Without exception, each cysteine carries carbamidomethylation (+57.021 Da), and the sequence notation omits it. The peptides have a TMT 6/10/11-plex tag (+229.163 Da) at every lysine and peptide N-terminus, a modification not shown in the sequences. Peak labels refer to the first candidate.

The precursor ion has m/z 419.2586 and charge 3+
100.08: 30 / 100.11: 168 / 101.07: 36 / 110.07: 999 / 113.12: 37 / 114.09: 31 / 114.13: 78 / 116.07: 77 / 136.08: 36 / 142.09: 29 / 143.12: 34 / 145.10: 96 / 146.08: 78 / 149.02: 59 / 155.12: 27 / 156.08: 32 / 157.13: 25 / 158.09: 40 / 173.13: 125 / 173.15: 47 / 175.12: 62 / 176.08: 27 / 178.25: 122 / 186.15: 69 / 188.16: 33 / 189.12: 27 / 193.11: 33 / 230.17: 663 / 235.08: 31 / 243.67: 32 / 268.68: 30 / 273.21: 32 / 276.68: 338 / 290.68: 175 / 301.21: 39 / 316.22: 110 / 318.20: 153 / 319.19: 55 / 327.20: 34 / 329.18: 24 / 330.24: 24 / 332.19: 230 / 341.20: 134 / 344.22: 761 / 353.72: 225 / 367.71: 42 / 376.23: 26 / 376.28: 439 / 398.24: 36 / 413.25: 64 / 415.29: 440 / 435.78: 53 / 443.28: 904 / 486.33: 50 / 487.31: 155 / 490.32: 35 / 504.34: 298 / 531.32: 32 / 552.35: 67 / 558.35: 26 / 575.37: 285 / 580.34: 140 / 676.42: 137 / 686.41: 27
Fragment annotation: {"y(1) +K": 376.28, "y(2) +Q": 504.34, "y(3) +A": 575.37, "y(4) +T": 676.42, "b(1) +N": 344.22, "b(2) +V": 443.28, "b(3) +H": 580.34, "b(3)^2": 290.68, "b(4)^2 +T": 341.20, "y(2)-18": 486.33, "y(2)-17": 487.31, "y(3)-17": 558.35, "y(5)-18^2": 398.24, "b(4)-18^2": 332.19, "b(5)-18^2": 367.71, "a(1)": 316.22, "a(2)": 415.29, "a(3)": 552.35, "parent-18^3": 413.25, "immonium Q": 101.07, "immonium H": 110.07, "tag ion": 230.17}
Best candidate: NVHTAQK, 99%
PTMs: only the fixed ones
Chemical formula: C49[13C]8H96N14[15N]2O15
Intensity explained: 70%
Cleavages seen: 6 of 6
Protein: Methyl-accepting chemotaxis sensory transducer (Dhaf_4888, B8G0E6)
Precursor neutral mass: 1254.754 Da
Order not fixed by the main ion series: none

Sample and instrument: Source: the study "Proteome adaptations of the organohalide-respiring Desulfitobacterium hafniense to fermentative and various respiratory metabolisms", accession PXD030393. In terms of species, the sample is from Desulfitobacterium hafniense DCB-2. Conditions of this sample: strain: DCB-2; material: cells; extract: OFF-Gel peptide fraction; fraction: 12. Protease for the digest: trypsin. How were the spectra acquired? On Orbitrap Fusion Lumos, using HCD.